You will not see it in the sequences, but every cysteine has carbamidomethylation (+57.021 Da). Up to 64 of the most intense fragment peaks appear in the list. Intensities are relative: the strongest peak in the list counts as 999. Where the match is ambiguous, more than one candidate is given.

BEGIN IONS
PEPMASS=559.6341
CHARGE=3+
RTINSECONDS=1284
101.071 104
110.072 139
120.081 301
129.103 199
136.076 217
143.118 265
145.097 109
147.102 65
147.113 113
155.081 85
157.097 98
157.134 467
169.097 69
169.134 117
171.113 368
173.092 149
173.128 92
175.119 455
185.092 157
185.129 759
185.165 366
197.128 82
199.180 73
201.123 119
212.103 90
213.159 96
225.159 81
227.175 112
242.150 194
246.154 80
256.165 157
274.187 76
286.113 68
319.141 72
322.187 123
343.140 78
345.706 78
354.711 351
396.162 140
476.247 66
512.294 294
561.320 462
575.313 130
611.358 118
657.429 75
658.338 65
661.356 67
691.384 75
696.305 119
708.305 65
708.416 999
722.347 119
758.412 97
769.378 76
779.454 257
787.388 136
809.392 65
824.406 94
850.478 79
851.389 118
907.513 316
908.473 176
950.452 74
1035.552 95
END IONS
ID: LAATGGGGGGAGAAPVTHVR, 0.99
Modifications: none
Monoisotopic mass: 1675.8754 Da
Precursor error: +3.0 ppm
Intensity explained: 51%
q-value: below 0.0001
Organism: Chlamydomonas reinhardtii
Observed mass: 1675.880 Da
Ions assigned: 110.072 [Imm-H] | 145.097 [internal AT-CO] | 155.081 [internal AT-H2O] | 157.134 [a2] | 169.097 [internal AP] | 169.134 [internal PV-CO] | 173.092 [internal AT] | 173.128 [internal VT-CO] | 175.119 [y1] | 185.129 [b2] | 197.128 [internal PV] | 201.123 [internal VT] | 256.165 [b3] | 274.187 [y2] | 345.706 [y6-H2O 2+] | 354.711 [y6 2+] | 512.294 [y4] | 575.313 [y13 2+] | 611.358 [y5] | 691.384 [y6-NH3] | 708.416 [y6] | 779.454 [y7] | 809.392 [b12-H2O] | 850.478 [y8] | 907.513 [y9]

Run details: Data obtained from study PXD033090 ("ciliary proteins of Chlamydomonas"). organism=Chlamydomonas reinhardtii. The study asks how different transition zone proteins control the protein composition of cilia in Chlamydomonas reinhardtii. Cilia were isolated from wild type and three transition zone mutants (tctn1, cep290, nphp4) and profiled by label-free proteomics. The sample: strain: 21gr (CC-1690, mt+); genotype: wild type; material: cilia. enzyme=trypsin. The instrument was Q Exactive HF, and the fragmentation method was HCD.